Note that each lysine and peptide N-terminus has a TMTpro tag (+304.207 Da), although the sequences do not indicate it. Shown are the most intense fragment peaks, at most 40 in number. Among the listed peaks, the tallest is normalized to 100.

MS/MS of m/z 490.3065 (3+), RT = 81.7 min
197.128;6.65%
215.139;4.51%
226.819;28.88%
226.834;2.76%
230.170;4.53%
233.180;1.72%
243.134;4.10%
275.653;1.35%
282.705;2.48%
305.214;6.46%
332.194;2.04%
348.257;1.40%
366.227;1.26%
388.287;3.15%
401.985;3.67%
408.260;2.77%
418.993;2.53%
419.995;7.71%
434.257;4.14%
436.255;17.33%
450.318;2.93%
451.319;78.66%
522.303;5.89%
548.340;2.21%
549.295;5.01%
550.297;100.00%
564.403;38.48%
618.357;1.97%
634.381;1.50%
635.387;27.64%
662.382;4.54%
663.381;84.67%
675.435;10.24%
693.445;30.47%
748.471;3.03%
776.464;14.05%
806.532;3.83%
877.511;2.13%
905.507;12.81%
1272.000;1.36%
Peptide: MNLLEIK
Confidence: 0.99
PTMs: only the fixed ones
Formula: C54[13C]14H119N11[15N]4O17S
Theoretical neutral mass: 1467.8980 Da
Mass error: -0.2 ppm
Explained intensity: 83%
Bond coverage: 6 of 6
Protein: Iron-regulated ABC transporter ATPase subunit SufC (sufC, Q6MRA5)
Residues: 1-7
Organism: Bdellovibrio bacteriovorus
Measured neutral mass: 1467.898 Da
Residues whose order the peaks leave open: none
Matched peaks: b2 550.30, b3 663.38, y1 451.32, y2 564.40, y3 693.45, a3 635.39, b1 436.26, b4 776.46, b5 905.51, y3-H2O 675.44, intact tag 305.21, a2 522.30, int. LE-CO 215.14, int. LE 243.13, y4 806.53, a4 748.47, a1 408.26, y2++ 282.71, a5 877.51

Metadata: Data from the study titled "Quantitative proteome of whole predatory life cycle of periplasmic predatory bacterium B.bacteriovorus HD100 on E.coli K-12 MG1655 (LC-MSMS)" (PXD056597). The sample is from Bdellovibrio bacteriovorus HD100. Recorded for this sample: strain: HD100 and K-12 MG1655; material: cell pellet; genotype: wild type; medium: Ca/HEPES buffer. The protease used was trypsin. Run on Orbitrap Fusion Lumos.